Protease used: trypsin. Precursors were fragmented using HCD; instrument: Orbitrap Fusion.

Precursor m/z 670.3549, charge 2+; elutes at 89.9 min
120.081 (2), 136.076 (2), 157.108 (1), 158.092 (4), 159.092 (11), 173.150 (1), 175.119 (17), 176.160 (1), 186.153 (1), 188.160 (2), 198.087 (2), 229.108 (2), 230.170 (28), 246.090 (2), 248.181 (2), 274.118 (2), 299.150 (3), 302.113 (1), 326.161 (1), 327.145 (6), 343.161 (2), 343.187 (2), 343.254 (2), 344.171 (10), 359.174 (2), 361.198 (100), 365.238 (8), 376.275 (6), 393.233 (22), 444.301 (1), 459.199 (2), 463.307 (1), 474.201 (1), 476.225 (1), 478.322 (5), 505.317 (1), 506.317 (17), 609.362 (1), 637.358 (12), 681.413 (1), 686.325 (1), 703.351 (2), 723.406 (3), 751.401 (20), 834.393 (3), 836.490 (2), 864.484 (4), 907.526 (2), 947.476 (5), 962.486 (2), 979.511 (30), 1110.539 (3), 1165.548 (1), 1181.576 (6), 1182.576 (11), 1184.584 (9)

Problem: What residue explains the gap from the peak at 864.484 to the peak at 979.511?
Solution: The residue matching the gap of 115.027 is aspartate (D), residue mass 115.027.

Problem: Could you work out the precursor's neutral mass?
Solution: 1338.695 Da, obtained as 2 × (m/z − 1.00728).

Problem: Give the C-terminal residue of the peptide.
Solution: That is arginine (R).

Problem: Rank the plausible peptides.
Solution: [TMT6plex]-YIMNIDWR
Est. probability: 99%
Lower-ranked matches: none close

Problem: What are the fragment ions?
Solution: {"imm(Y)": 136.08, "y1-H2O": 157.11, "y1-NH3": 158.09, "imm(W)": 159.09, "y1": 175.12, "whole tag": 230.17, "int MN": 246.09, "int DW-CO": 274.12, "int DW": 302.11, "int NID": 343.16, "y2-H2O": 343.19, "y2-NH3": 344.17, "int IMN": 359.17, "y2": 361.20, "a1": 365.24, "b1": 393.23, "y3-NH3": 459.20, "int MNID": 474.20, "y3": 476.23, "a2": 478.32, "b2": 506.32, "a3": 609.36, "b3": 637.36, "y5-NH3": 686.33, "y5": 703.35, "a4": 723.41, "b4": 751.40, "y6": 834.39, "a5": 836.49, "b5": 864.48, "y7": 947.48, "b6-NH3": 962.49, "b6": 979.51}

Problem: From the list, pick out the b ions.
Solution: b1, b2, b3, b4, b5 and b6.

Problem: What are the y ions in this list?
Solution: y1, y2, y3, y5, y6 and y7.